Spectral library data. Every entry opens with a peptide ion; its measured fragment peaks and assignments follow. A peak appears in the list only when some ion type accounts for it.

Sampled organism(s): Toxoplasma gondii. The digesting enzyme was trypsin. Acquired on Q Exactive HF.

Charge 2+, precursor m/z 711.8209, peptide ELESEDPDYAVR
```text
[720.366, 100] y6
[215.139, 42] a2
[1051.469, 30] y9
[835.394, 27] y7
[508.288, 26] y4
[1180.510, 18] y10
[225.123, 18] b2-18
[243.134, 15] b2
[102.055, 15] a1
[964.434, 12] y8
[199.071, 11] internal-ES-18
[217.081, 9] internal-ES
[345.225, 9] y3
[175.119, 8] y1
[332.109, 7] internal-SED
[354.166, 6] b3-18
[360.689, 6] y6^2
[328.115, 5] internal-DPD
[1162.499, 4] y10-18
[189.086, 4] internal-ES-28
[623.316, 3] y5
[441.194, 3] b4-18
[274.188, 3] y2
[372.177, 3] b3
[245.076, 3] internal-ED
[946.426, 2] y8-18
[213.087, 2] internal-DP
```
Est. probability: 0.99